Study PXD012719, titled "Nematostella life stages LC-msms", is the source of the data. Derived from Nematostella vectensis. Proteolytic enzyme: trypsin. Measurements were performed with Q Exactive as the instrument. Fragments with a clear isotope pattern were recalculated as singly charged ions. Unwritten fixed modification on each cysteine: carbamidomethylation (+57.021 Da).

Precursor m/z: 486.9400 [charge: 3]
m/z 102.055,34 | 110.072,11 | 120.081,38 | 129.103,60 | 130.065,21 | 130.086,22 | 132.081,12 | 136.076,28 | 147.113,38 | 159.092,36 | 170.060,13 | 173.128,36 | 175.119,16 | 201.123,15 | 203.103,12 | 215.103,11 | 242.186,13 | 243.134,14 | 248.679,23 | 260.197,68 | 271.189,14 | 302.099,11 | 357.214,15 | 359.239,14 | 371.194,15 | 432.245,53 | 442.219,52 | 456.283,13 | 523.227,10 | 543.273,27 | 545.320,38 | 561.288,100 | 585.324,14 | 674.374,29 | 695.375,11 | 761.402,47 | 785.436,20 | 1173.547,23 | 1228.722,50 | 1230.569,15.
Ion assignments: 147.113 y1, 260.197 y2, 432.245 y4, 561.288 y5, 674.374 y6, 761.402 y7, 242.186 b2, 357.214 b3, 456.283 b4, 785.436 b7, 129.103 y1-H2O, 130.086 y1-NH3, 543.273 y5-H2O, 173.128 int. SL-CO, 201.123 int. SL, 215.103 int. DV, 243.134 int. LE, 302.099 int. EGD, 102.055 imm(E)
Best hit: IKDVLESLEGDLK
Confidence: near certain
Mods: none
Error: +0.3 ppm
Share of listed intensity explained: 57%
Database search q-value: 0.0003
Precursor neutral mass: 1457.798 Da